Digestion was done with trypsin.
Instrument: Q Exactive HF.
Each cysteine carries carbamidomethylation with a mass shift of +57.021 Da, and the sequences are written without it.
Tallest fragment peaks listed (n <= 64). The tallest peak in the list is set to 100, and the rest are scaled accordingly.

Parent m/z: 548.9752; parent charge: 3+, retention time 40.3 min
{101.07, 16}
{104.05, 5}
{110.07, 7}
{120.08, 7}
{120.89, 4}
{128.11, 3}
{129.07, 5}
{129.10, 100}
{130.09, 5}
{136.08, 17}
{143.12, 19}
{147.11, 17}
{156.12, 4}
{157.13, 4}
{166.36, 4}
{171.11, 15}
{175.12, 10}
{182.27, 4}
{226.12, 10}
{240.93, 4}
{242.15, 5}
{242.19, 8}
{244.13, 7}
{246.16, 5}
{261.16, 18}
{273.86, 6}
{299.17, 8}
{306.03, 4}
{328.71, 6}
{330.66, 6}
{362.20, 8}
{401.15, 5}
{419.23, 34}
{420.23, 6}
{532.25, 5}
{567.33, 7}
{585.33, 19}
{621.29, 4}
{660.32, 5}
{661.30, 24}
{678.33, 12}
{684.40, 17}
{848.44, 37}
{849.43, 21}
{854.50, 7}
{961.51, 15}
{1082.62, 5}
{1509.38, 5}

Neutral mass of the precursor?
1643.904 Da, from (m/z − 1.00728) × 3.

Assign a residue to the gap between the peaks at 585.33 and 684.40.
The gap equals 99.07 and corresponds to valine (V), which has a residue mass of 99.07.

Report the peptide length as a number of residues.
It contains 16 residues.

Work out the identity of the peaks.
101.07 is imm. Q, 104.05 is imm. M, 129.07 is int AG, 129.10 is y1-H2O, 130.09 is y1-NH3, 143.12 is int IG-CO, 147.11 is y1, 171.11 is int IG, 242.15 is int LQ, 242.19 is b2, 244.13 is y2-NH3, 261.16 is y2, 299.17 is int GLQ, 330.66 is y6-H2O++, 362.20 is y3, 419.23 is y4, 532.25 is y5-H2O, 567.33 is b6-H2O, 585.33 is b6, 660.32 is y6-H2O, 661.30 is y6-NH3, 678.33 is y6, 684.40 is b7, 848.44 is y8, 854.50 is b9, 961.51 is y9

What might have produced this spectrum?
LKAGQSVIGLQMGTNK
How sure: almost certain, 99%

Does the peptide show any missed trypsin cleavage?
The missed-cleavage count is 1, with no cut after K2.

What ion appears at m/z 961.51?
The peak at m/z 961.51 is assigned to y9, which represents the last 9 residues (IGLQMGTNK), charge 1+.

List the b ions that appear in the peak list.
b2, b6, b7 and b9.